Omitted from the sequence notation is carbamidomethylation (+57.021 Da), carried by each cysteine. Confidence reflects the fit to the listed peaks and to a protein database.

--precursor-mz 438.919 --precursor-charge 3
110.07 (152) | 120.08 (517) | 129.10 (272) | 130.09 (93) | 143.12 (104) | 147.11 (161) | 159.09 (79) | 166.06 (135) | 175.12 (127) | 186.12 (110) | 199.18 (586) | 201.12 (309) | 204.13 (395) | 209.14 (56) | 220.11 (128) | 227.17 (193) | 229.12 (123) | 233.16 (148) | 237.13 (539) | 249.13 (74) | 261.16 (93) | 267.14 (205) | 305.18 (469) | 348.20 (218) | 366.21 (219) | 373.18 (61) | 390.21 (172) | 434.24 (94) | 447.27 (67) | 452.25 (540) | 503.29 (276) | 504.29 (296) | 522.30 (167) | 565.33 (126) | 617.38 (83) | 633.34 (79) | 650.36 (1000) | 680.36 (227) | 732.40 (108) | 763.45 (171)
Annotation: no assignments
Peptide matches: unknown

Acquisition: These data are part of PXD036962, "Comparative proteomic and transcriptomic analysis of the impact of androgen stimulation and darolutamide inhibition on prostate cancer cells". The sample material stems from Homo sapiens. Sample conditions: strain: VCaP; material: prostate cancer cell line. The proteins underwent trypsin digestion. Acquisition: HCD on Q Exactive Plus.